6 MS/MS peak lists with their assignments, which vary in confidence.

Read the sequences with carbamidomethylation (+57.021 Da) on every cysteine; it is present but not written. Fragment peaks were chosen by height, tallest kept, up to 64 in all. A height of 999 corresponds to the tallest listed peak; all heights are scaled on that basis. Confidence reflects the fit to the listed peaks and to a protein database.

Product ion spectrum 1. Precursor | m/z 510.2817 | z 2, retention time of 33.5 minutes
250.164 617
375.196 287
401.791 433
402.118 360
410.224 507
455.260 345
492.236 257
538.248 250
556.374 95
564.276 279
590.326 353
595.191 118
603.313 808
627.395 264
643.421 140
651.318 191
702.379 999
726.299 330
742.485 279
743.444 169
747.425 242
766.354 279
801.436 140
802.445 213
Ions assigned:
- 375.196: y3 +AER
- 603.313: y5 +LD
- 702.379: y6 +V
- 801.436: y7 +V
Possible sequences:
- AFVVLDAER | secure

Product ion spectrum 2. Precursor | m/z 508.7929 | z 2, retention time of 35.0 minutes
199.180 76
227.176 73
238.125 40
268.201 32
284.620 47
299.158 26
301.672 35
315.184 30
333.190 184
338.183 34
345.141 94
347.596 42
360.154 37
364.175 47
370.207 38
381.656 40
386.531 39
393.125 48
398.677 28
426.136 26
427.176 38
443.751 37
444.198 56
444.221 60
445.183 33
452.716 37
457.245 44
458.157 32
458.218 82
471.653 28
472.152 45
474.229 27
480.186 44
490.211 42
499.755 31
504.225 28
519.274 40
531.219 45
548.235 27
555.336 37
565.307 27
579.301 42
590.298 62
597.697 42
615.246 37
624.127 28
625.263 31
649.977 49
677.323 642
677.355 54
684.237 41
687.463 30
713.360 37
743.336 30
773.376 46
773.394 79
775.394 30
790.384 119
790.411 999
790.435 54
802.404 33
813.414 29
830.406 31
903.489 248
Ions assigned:
- 333.190: y2 +WK
- 590.298: y4 +QE
- 677.323: y5 +S
- 790.411: y6 +L
- 903.489: y7 +L
- 227.176: b2 +LL
- 315.184: y2-H2O
- 444.221: y3-H2O
- 773.376: y6-NH3
- 199.180: a2
- 345.141: int. SQE
- 531.219: int. SQEW
Possible sequences:
- LLLSQEWK | secure

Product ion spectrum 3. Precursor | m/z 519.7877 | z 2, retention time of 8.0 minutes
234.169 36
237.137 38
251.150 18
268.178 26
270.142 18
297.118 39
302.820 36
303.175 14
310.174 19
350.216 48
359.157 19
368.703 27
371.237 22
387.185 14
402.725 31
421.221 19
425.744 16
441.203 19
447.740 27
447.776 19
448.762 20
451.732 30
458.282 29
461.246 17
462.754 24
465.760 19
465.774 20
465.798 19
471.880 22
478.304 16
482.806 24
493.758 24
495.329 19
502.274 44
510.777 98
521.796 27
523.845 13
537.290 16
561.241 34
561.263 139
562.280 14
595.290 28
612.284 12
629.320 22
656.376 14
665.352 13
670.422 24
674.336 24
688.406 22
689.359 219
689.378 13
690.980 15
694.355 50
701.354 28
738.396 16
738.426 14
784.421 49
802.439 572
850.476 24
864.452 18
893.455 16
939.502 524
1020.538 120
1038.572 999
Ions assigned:
- 303.175: y3 +GAR
- 561.263: y5 +EE
- 689.359: y6 +K
- 802.439: y7 +L
- 939.502: y8 +H
- 237.137: b2 +VH
- 350.216: b3 +L
- 368.703: b6++ +KEE
- 864.452: b8 +GA
- 784.421: y7-H2O
- 461.246: y8-H2O++
- 510.777: parent-H2O++
- 1038.572: parent
- 251.150: int. HL
- 387.185: int. KEE
Possible sequences:
- VHLKEEGAR | secure

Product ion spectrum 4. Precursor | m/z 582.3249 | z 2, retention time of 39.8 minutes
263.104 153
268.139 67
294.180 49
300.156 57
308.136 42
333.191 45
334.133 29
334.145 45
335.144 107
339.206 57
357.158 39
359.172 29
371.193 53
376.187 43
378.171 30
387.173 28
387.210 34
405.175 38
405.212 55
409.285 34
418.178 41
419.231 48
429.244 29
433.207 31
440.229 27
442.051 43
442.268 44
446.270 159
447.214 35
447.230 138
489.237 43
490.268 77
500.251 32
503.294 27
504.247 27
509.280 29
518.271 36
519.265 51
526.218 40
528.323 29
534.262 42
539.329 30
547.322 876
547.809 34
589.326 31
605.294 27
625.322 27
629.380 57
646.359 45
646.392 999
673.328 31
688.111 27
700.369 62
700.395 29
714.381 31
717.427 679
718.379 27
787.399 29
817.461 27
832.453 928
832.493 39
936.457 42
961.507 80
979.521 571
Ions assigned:
- 333.191: y3 +ASR
- 446.270: y4 +L
- 547.322: y5 +T
- 646.392: y6 +V
- 717.427: y7 +A
- 832.453: y8 +D
- 979.521: y9 +F
- 490.268: y9++
- 447.230: b4
- 518.271: b5 +A
- 718.379: b7 +VT
- 429.244: y4-NH3
- 700.395: y7-NH3
- 961.507: y9-H2O
- 500.251: b5-H2O
- 700.369: b7-H2O
- 419.231: a4
- 263.104: int. FD
- 376.187: int. LFD
- 433.207: int. FDAV
Possible sequences:
- ALFDAVTLASR | secure

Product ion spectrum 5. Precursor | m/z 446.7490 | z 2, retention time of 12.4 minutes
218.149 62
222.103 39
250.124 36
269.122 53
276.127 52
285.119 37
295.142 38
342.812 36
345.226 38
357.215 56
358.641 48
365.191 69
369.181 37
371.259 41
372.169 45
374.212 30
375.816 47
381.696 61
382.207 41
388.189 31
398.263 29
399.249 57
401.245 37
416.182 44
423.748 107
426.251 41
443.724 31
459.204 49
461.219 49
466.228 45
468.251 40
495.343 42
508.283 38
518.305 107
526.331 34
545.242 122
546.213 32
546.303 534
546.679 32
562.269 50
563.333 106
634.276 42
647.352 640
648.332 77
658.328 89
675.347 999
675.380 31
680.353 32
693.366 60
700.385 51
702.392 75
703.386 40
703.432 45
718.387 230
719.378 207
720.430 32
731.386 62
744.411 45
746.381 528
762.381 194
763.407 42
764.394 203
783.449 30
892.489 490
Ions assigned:
- 218.149: y2 +AK
- 546.303: b4
- 675.347: b5 +E
- 746.381: b6 +A
- 762.381: y6-NH3
- 381.696: y6-NH3++
- 382.207: b3-NH3
- 658.328: b5-NH3
- 518.305: a4
- 647.352: a5
- 718.387: a6
- 892.489: parent
Possible sequences:
- LREFEAK | uncertain

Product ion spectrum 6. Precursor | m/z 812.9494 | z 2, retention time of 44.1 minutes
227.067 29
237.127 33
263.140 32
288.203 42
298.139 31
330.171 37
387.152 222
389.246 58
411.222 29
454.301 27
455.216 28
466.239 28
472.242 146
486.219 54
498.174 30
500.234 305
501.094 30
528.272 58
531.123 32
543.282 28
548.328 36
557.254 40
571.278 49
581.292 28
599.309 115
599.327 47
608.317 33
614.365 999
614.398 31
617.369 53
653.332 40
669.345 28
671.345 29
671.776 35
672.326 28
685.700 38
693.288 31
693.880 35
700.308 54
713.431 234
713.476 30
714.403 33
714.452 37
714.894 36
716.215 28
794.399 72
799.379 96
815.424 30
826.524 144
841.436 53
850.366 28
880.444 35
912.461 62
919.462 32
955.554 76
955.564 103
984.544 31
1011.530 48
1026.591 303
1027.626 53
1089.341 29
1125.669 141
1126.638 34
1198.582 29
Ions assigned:
- 288.203: y2 +IR
- 389.246: y3 +T
- 614.365: y5 +PQ
- 713.431: y6 +V
- 826.524: y7 +L
- 955.554: y8 +E
- 1026.591: y9 +A
- 1125.669: y10 +V
- 387.152: b4
- 500.234: b5 +I
- 599.309: b6 +V
- 799.379: b8 +AE
- 912.461: b9 +L
- 1011.530: b10 +V
- 581.292: b6-H2O
- 472.242: a5
Possible sequences:
- AAEDIVAELVPQTIR | secure

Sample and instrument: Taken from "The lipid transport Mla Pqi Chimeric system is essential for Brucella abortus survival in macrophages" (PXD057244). The sample is from Brucella abortus. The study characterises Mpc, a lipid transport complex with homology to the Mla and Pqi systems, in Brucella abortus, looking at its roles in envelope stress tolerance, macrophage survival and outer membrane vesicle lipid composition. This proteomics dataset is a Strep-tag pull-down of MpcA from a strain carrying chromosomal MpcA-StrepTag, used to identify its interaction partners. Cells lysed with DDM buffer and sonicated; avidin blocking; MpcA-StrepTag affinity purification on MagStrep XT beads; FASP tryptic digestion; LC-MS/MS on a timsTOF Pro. Conditions of this sample: material: cell lysate; extract: Strep-tag affinity pull-down of MpcA (MagStrep XT beads). Digestion was done with trypsin. The spectra were recorded on timsTOF Pro.